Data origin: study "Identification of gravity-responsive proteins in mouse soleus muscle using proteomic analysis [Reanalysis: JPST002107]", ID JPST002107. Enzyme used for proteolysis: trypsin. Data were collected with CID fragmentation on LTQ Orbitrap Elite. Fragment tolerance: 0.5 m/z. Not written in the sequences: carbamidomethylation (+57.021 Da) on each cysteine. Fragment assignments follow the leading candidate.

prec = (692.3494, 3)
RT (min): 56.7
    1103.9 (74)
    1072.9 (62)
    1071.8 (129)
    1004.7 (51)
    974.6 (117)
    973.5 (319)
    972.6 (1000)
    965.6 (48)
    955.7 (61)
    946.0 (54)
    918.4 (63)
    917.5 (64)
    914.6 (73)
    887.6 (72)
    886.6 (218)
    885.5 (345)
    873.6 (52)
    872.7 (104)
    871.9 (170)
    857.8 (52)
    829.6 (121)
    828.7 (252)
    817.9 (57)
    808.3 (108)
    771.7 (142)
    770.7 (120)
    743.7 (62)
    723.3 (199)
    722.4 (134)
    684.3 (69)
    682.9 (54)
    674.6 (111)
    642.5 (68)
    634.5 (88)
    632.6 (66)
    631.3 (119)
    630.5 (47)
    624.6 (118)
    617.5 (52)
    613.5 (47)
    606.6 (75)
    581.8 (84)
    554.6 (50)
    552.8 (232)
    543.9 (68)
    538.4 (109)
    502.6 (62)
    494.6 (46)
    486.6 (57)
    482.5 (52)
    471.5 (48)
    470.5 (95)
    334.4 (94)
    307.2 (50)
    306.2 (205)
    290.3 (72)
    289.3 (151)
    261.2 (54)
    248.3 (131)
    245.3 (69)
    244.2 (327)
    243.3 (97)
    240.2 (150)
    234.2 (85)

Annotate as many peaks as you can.
  248.3 y2
  771.7 y6
  828.7 y7
  885.5 y8
  972.6 y9
  1071.8 y10
  334.4 b2
  634.5 b5
  1004.7 b8
  1103.9 b9
  552.8 b9++
  624.6 b11++
  914.6 b16++
  617.5 b5-NH3
  306.2 a2
  829.6 y7 iso1
  886.6 y8 iso1
  973.5 y9 iso1
  1072.9 y10 iso1

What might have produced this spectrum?
WFKGDKELVSGGSCYITK
ID confidence: very strong, 99%

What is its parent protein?
Titin (Ttn, A2ASS6), residues 5127 to 5144.

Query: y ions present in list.
y2, y6, y7, y8, y9 and y10.

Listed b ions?
b2, b5, b8, b9, b11 and b16.

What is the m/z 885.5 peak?
What appears at m/z 885.5 is y8, namely the last 8 residues (GGSCYITK), charge 1+.